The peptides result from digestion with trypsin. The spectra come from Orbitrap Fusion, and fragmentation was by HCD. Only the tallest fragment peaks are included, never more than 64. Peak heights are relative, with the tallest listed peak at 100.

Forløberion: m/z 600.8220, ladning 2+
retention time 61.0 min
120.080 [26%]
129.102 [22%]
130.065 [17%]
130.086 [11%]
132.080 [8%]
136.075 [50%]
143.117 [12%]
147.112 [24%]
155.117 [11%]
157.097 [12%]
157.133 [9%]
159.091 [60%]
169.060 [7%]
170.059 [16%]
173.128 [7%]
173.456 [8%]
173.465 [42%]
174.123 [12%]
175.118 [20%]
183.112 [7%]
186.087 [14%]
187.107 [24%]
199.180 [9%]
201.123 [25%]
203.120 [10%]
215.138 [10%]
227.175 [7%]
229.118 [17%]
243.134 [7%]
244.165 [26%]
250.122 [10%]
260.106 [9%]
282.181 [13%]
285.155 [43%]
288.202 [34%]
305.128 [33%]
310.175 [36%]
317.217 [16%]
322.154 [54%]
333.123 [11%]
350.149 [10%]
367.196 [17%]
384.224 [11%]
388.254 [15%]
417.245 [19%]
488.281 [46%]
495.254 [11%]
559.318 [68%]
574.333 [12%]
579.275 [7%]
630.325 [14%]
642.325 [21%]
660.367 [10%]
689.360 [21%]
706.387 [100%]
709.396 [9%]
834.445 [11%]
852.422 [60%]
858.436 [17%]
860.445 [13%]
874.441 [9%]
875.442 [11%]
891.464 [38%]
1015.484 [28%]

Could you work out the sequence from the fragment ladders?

The precursor at m/z 600.8220, charge 2+, has a neutral mass of 1199.629 Da.

y ladder (C-terminus first), start = water + proton (19.018):
y1 175.118: +156.100 = R
y2 288.202: +113.084 = L/I
y3 417.245: +129.043 = E
y4 488.281: +71.036 = A
y5 559.318: +71.037 = A
y6 706.387: +147.069 = F
y7 834.445: +128.058 = Q
y8 891.464: +57.019 = G
From: last y ion; to: whole peptide (MH+); difference: 309.17 = a stretch of undetermined residues

The b series is read from the N-terminus and starts from a proton (1.007):
b? 310.175: +309.168 = a stretch of undetermined residues
b? 367.196: +57.021 = G
b? 495.254: +128.058 = Q
b? 642.325: +147.071 = F

The steps fix (309.168 Da)GQFAAELR, where a mass stands for residues that they leave open. Read L as L or I.

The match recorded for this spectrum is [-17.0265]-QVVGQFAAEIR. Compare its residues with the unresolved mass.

- [-17.0265]-QVV: calculated 309.169, observed 309.168
Its calculated mass is 1199.630 Da, and the precursor gives 1199.629.

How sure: 99%
Fragment matches:
| m/z | ion |
|---|---|
| 175.118 | y1 |
| 288.202 | y2 |
| 417.245 | y3 |
| 488.281 | y4 |
| 559.318 | y5 |
| 706.387 | y6 |
| 834.445 | y7 |
| 891.464 | y8 |
| 310.175 | b3 |
| 367.196 | b4 |
| 495.254 | b5 |
| 642.325 | b6 |
| 689.360 | y6-NH3 |
| 874.441 | y8-NH3 |
| 183.112 | a2 |
| 282.181 | a3 |
| 285.155 | int VGQ |
| 384.224 | int VVGQ |
| 120.080 | immonium F |